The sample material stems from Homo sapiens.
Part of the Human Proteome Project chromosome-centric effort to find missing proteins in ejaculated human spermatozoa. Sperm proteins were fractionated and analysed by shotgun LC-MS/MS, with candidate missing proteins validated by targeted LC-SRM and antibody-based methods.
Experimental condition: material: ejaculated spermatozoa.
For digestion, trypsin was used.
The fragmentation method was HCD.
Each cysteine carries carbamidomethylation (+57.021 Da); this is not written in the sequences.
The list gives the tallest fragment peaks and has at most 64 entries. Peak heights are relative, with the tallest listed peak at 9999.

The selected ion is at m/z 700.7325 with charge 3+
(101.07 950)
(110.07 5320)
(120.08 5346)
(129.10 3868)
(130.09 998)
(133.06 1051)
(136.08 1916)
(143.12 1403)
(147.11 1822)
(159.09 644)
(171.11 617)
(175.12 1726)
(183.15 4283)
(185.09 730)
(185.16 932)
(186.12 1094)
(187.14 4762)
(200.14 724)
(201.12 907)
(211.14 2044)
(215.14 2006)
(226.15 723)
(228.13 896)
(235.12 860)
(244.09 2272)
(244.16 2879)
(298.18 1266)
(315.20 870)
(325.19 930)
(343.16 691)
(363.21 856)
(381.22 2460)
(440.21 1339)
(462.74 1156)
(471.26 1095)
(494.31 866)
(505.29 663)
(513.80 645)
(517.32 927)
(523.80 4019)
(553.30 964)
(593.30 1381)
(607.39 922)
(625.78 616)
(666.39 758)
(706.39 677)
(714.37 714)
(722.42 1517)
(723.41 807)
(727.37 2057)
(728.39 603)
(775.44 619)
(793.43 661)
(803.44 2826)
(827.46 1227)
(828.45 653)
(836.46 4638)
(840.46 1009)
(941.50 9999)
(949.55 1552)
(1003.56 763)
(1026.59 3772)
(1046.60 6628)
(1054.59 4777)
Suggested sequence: TLDDRLLNIPINDIIHPK (99%)
Mods: none | Calculated mass: 2099.1739 Da | Backbone bonds with an ion: 13 of 17 | Source protein: DnaJ homolog subfamily B member 13 (DNAJB13, P59910) | Taxon: Homo sapiens | Order not shown by the fragments: T1-L2, D3-L6
Fragment ions:
941.50 b8
1046.60 y9
110.07 Imm-H
1054.59 b9
187.14 a2
836.46 y7
183.15 internal-IP-CO
523.80 y9 2+
129.10 y1-H2O
1026.59 a9
244.16 y2
381.22 y3
211.14 internal-IP
215.14 b2
147.11 y1
949.55 y8
722.42 y6
440.21 internal-PIND
827.46 b7
462.74 b8-NH3 2+
471.26 b8 2+
130.09 y1-NH3
553.30 internal-PINDI
325.19 internal-NIP
607.39 y5
228.13 internal-LN
494.31 y4
235.12 internal-HP
363.21 y3-H2O
666.39 internal-PINDII
200.14 internal-LN-CO
226.15 y2-H2O
714.37 b6